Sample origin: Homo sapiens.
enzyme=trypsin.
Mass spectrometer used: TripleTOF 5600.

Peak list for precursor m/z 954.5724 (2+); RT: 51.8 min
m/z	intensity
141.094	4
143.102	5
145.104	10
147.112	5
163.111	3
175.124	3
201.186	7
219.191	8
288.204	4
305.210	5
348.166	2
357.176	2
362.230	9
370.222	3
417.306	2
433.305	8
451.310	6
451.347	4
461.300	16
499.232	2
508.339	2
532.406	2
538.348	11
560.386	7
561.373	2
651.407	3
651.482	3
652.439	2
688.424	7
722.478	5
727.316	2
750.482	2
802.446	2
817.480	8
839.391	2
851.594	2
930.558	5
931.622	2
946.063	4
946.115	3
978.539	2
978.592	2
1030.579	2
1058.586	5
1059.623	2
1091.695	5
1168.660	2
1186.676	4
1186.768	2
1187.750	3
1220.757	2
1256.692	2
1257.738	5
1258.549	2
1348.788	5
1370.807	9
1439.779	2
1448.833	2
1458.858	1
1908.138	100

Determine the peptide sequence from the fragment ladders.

The 2+ precursor at m/z 954.5724 corresponds to a neutral mass of 1907.130 Da.

Series: y; read from: C-terminus; start: water plus a proton (19.018):
y1 451.310: +432.292 = K(+304.21)
y2 538.348: +87.038 = S
y4 722.478: +184.130 = maybe A + L/I; order not shown
y6 978.592: +256.114 = a gap consistent with Q + Q
y(n) 1348.788: +370.196 = an open gap
From the last y ion to the whole peptide (MH+): 559.35 = an open gap

b fragments, read from the N-terminus, starting with one proton (1.007):
b1 362.230: +361.223 = G with the terminal +304.21
b2 461.300: +99.070 = V
b4 688.424: +227.124 = maybe A + R, or L/I + N, or Q + V; order not shown
b5 817.480: +129.056 = E
b6 930.558: +113.078 = L/I
b8 1186.676: +256.118 = a gap consistent with Q + Q
b10 1370.807: +184.131 = maybe A + L/I; order not shown
From the last b ion to the whole peptide (MH+, less water): 519.32 = maybe K(+304.21) + S; order not shown

Given the precursor mass, the b ion at 461.300 and the y ion at 1348.788 break bonds that are 99.06 apart: V
Given the precursor mass, the b ion at 688.424 and the y ion at 1348.788 break bonds that are 128.07 apart: Q

Sequence with mass gaps: (+304.21)-GVVQEL(256.118 Da)(184.131 Da)SK(+304.21). Leu and Ile weigh the same, so both are written L.

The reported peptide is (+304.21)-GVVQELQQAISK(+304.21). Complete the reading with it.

The gap of 256.118 is QQ, calculated 256.117.
The gap of 184.131 is AI, calculated 184.121.
Peptide mass: 1907.130 Da (calculated).

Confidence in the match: 99%
Explained peaks: int VQE = 357.18, b1 = 362.23, a2 = 433.31, y1 = 451.31, b2 = 461.30, y2 = 538.35, b4 = 688.42, y4 = 722.48, b5 = 817.48, b6 = 930.56, prec-NH3++ = 946.06, y6 = 978.59, b8-H2O = 1168.66, b8 = 1186.68, y9 = 1348.79, b10 = 1370.81, prec = 1908.14